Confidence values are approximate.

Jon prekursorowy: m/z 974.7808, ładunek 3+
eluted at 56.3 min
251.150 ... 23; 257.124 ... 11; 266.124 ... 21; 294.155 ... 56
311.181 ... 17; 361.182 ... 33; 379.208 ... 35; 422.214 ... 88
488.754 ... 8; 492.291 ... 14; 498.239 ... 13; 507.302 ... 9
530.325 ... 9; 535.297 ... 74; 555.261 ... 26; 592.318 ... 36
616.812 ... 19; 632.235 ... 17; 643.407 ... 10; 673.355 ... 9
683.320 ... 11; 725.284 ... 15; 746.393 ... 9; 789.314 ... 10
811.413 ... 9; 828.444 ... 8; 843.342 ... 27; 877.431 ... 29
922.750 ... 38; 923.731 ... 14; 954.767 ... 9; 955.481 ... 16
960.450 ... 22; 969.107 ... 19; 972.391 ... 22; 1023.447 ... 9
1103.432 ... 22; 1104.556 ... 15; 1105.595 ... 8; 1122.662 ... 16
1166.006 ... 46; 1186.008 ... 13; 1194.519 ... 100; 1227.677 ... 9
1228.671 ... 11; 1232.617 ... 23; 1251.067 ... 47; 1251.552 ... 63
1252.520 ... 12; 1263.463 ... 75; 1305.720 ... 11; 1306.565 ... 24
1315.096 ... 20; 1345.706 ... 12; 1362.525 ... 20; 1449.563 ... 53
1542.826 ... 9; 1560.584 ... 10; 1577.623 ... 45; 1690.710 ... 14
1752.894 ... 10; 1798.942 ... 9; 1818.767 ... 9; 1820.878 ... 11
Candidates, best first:
* (carb)-IHQIGPGMVQQIQSVC(cam)MEC(cam)QGHGER - high
Mods: carbamylation on the N-terminus, carbamidomethylation on C16 and carbamidomethylation on C19 | Formula: C118H192N40O39S4 | Monoisotopic mass: 2921.3153 Da | Mass error: +1.8 ppm | Explained intensity: 79% | Observed mass: 2921.321 Da
Peak annotations: 1194.519 = y21²⁺, 422.214 = b3, 1263.463 = y10, 535.297 = b4, 294.155 = b2, 1449.563 = y12, 1251.067 = y22²⁺, 1166.006 = y20²⁺, 1577.623 = y13, 922.750 = y24³⁺, 592.318 = b5, 379.208 = internal HQI, 361.182 = y3, 877.431 = b8, 843.342 = y7, 555.261 = y5, 1306.565 = y23-NH3²⁺, 1232.617 = b11, 972.391 = y8, 1103.432 = y9, 266.124 = internal HQ, 1362.525 = y11, 1315.096 = y23²⁺, 616.812 = b11²⁺, 969.107 = parent-NH3³⁺, 632.235 = y10²⁺, 725.284 = y12²⁺, 1104.556 = b10, 1690.710 = y14, 1186.008 = y21-NH3²⁺, 498.239 = y4, 1345.706 = b12, 257.124 = internal QQ, 683.320 = y6, 1560.584 = y13-NH3, 789.314 = y13²⁺, 746.393 = b7, 673.355 = b12²⁺, 1023.447 = y17²⁺, 507.302 = a4, 1818.767 = y15, 488.754 = b9²⁺

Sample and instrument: The sample under study is from Homo sapiens. The protease used was trypsin. The data were collected using HCD fragmentation.